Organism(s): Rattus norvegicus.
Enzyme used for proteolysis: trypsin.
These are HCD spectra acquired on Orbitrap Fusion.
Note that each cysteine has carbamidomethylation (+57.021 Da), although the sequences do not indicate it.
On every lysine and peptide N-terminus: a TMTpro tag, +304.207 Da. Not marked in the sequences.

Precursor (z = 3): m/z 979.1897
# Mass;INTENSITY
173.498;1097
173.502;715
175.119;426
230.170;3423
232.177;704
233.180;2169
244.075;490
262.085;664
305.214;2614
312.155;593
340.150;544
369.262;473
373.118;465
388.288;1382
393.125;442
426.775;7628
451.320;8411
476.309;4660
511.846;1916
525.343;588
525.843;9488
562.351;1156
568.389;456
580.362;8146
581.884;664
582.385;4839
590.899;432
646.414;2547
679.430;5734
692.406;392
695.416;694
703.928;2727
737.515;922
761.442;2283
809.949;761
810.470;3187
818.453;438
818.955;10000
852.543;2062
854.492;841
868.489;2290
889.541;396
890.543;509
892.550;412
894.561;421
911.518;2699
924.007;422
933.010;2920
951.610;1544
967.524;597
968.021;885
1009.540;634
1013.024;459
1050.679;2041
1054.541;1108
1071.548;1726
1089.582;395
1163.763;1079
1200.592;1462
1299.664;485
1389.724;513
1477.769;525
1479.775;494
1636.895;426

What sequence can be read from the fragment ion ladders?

Precursor at m/z 979.1897 and 3+, hence neutral mass 2934.547 Da.

In the y series, reading runs from the C-terminus and begins at water plus a proton (19.018):
y1 451.320: +432.302 = K(+304.21)
y2 580.362: +129.042 = E
y3 679.430: +99.068 = V
y4 810.470: +131.040 = M
y5 911.518: +101.048 = T
y6 1071.548: +160.030 = C(+57.02)
y7 1200.592: +129.044 = E
y8 1299.664: +99.072 = V
Last y ion to MH+: 1635.89 = an unassigned stretch

b ions, from the N-terminus, starting at a proton (1.007):
b1 737.515: +736.508 = K(+304.21) with the terminal +304.21
b2 852.543: +115.028 = D
b3 951.610: +99.067 = V
b4 1050.679: +99.069 = V
b5 1163.763: +113.084 = L/I
b ion 1636.895: +473.132 = an unassigned stretch

These singly charged ions give only part of the sequence: KDVVL[473.132]VECTMVEK. Each L may be isoleucine.

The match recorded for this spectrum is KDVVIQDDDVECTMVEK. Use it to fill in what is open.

Gap 473.132 -> QDDD (473.139)
Calculated mass 2934.550 Da; observed 2934.547 Da.

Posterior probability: 99%
Fragment ions:
y1 451.320
y2 580.362
y3 679.430
y4 810.470
y5 911.518
y6 1071.548
y7 1200.592
y8 1299.664
b1 737.515
b1++ 369.262
b2 852.543
b2++ 426.775
b3 951.610
b3++ 476.309
b4 1050.679
b4++ 525.843
b5 1163.763
b5++ 582.385
b6++ 646.414
b7++ 703.928
b8++ 761.442
b9 1636.895
b9++ 818.955
b10++ 868.489
b11++ 933.010
b12++ 1013.024
y2-H2O 562.351
b7-NH3++ 695.416
b9-H2O++ 809.949
b11-H2O++ 924.007
int. CT-H2O 244.075
int. CT 262.085
int. CTM 393.125
tag ion 305.214